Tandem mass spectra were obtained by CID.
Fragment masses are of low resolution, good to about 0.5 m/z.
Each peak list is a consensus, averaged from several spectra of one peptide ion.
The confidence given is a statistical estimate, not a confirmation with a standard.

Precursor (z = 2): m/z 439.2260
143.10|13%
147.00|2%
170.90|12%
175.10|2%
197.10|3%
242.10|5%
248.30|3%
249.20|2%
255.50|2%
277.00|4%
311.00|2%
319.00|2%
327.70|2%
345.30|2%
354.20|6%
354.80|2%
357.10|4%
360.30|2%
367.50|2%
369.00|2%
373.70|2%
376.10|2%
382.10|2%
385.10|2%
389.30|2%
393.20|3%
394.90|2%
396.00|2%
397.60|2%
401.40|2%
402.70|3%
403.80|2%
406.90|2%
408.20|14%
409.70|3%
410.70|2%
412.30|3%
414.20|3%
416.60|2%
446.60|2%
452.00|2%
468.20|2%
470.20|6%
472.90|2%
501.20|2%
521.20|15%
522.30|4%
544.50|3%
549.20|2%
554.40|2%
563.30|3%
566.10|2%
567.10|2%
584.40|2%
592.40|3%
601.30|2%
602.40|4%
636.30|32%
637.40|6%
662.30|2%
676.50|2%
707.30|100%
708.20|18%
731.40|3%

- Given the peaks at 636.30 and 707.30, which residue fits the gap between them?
  The gap equals 71.00 and corresponds to alanine (A), which has a residue mass of 71.04.

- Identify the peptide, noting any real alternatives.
  GLADLC[Carbamidomethyl]TK
Confidence in the match: 99%
Lower-ranked matches: none

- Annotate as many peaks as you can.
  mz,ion
143.10,a(2)
170.90,b(2)
242.10,b(3)
357.10,b(4)
408.20,y(3)
470.20,b(5)
521.20,y(4)
522.30,y(4) iso1
636.30,y(5)
637.40,y(5) iso1
707.30,y(6)
708.20,y(6) iso1
731.40,b(7)

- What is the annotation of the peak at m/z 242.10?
  m/z: 242.10 | Ion: b(3) | Description: the first 3 residues (GLA), charge 1+

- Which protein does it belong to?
  Dehydrodolichyl diphosphate synthase complex subunit nus1 (nus1, Q9Y7K8), residues 171 to 178.

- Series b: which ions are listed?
  b2, b3, b4, b5 and b7.

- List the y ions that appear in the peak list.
  y3, y4, y5 and y6.